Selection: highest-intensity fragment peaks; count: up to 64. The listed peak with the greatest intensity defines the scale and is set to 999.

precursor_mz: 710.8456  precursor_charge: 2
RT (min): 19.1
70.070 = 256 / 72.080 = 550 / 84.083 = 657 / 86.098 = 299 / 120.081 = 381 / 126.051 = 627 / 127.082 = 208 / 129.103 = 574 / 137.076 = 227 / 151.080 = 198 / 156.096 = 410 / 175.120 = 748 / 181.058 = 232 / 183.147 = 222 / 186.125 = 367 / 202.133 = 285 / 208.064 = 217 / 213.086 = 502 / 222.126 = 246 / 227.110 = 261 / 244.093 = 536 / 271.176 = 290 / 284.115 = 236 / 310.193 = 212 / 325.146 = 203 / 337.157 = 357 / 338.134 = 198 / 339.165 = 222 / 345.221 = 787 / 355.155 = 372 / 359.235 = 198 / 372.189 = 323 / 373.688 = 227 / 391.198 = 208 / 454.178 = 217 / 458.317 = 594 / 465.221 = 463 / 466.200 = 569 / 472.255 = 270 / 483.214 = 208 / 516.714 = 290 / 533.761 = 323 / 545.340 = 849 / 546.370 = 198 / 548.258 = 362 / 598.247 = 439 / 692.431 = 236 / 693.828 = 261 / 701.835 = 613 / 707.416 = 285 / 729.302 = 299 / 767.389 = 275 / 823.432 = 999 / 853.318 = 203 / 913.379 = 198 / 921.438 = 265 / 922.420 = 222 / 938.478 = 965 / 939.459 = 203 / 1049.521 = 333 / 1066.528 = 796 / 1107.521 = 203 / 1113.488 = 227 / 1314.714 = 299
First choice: (pyro)-QDKQDMFSLGIR
Match probability: 0.99
Matched intensity: 55%; Bonds covered: 8 of 11; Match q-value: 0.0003; Protein's organism: Apis mellifera; Precursor neutral mass: 1419.677 Da; Order not shown by the fragments: Q1-K3, G10-I11
Identified fragments: 175.120 [y1]; 345.221 [y3]; 458.317 [y4]; 545.340 [y5]; 692.431 [y6]; 823.432 [y7]; 938.478 [y8]; 1066.528 [y9]; 533.761 [y9 2+]; 355.155 [b3]; 483.214 [b4]; 598.247 [b5]; 729.302 [b6]; 271.176 [y2-NH3]; 921.438 [y8-NH3]; 1049.521 [y9-NH3]; 337.157 [b3-H2O]; 338.134 [b3-NH3]; 465.221 [b4-H2O]; 466.200 [b4-NH3]; 701.835 [parent-H2O 2+]; 244.093 [internal QD]; 372.189 [internal DKQ]; 84.083 [immonium K-NH3]; 86.098 [immonium L/I]; 120.081 [immonium F]

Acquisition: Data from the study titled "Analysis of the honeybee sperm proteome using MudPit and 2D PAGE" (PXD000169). Species: Apis mellifera. Experimental condition: material: sperm; time: adult male, 2-3 weeks after emergence; method: MudPIT, strong cation exchange then C18, Agilent QTOF. Cleaved with trypsin.